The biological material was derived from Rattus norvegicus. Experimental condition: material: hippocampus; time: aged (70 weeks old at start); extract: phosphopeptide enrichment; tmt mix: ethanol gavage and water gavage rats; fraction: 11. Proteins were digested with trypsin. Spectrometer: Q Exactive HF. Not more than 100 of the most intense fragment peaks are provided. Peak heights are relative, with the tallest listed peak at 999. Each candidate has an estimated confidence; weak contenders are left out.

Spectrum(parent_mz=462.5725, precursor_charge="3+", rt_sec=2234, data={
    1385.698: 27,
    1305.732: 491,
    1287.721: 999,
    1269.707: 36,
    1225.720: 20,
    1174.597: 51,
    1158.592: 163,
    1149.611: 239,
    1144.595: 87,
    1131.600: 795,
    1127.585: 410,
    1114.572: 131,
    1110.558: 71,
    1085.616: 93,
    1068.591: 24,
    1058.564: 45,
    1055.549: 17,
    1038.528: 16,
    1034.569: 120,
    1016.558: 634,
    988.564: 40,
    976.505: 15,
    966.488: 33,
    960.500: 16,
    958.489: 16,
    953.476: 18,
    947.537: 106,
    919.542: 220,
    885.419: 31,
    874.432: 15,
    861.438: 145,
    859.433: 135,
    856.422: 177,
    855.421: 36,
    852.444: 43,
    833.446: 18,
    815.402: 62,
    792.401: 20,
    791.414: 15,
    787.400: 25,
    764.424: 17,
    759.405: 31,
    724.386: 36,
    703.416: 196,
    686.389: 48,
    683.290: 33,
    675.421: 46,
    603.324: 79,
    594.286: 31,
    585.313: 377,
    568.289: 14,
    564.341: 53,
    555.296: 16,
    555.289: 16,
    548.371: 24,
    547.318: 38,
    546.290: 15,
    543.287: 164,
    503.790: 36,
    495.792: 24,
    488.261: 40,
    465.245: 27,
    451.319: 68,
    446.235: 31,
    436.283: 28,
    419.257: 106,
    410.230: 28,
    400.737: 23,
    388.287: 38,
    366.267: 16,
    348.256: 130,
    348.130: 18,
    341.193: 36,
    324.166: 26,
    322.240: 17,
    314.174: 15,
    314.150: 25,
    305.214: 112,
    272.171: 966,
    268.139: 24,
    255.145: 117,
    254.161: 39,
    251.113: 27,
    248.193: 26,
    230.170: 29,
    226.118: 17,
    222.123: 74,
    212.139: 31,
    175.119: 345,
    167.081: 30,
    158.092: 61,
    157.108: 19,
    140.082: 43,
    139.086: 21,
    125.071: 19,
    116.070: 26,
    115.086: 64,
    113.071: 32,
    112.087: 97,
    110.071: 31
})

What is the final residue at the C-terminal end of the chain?
The residue is arginine (R).

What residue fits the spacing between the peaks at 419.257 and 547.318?
Peak-to-peak difference 128.061; matches glutamine (Q), residue mass 128.059.

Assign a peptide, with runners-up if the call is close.
[TMTpro]-NQRPFS[Phospho]PR
Confidence: very strong, 99%
Other contenders: none

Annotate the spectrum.
272.17 -> y2, 1016.56 -> b6-H3PO4, 585.31 -> y5-H3PO4, 175.12 -> y1, 919.54 -> a5, 703.42 -> b3, 255.15 -> y2-NH3, 305.21 -> cleaved tag, 419.26 -> b1, 947.54 -> b5, 112.09 -> immonium R-NH3, 158.09 -> y1-NH3, 686.39 -> b3-NH3, 675.42 -> a3, 488.26 -> y4-H3PO4, 254.16 -> y2-H2O, 547.32 -> b2, 341.19 -> y3-H3PO4, 683.29 -> y5, 1385.70 -> precursor, 400.74 -> b4 2+, 157.11 -> y1-H2O

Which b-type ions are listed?
b1, b2, b3, b4 and b5.

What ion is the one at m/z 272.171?
That peak, m/z 272.171, is y2: the last 2 residues (PR), charge 1+.